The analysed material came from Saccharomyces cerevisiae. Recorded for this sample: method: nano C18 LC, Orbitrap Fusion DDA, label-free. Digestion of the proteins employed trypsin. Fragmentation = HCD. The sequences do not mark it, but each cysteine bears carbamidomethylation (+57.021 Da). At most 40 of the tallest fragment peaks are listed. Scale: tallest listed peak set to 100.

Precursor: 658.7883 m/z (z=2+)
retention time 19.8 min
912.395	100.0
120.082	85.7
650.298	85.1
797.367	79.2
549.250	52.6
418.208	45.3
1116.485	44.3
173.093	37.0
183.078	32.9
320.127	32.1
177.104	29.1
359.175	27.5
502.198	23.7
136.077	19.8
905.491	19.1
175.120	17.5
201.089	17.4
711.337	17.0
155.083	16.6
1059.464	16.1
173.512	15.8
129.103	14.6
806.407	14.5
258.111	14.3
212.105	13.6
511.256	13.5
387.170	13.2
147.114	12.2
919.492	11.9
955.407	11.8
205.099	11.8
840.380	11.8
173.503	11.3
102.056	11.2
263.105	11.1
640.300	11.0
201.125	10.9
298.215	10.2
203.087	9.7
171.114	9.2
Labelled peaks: a_1+ at 102.056, imm. F at 120.082, a_2+ at 173.093, y_1+ at 175.120, internal GF-CO at 177.104, b_2-H2O+ at 183.078, b_2+ at 201.089, internal GF at 205.099, b_3+ at 258.111, internal FD at 263.105, internal GFD at 320.127, b_4-H2O+ at 387.170, y_4+ at 418.208, b_5-H2O+ at 502.198, y_5+ at 549.250, y_6+ at 650.298, y_7+ at 797.367, y_8+ at 912.395, y_9+ at 1059.464, y_10+ at 1116.485
ID: EAGFDFTMGGER
Estimated confidence: near certain
Other contenders: nothing close
Mods: none
Formula: C56H81N15O20S
Mass error: +8.9 ppm
Intensity explained: 73%
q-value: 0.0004
Source protein: C-1-tetrahydrofolate synthase, cytoplasmic (ADE3, P07245)
Organism: Saccharomyces cerevisiae
Measured neutral mass: 1315.562 Da
Peptide ends: one end was not made by the enzyme
Residues the ladder does not order: E1-A2, G9-E11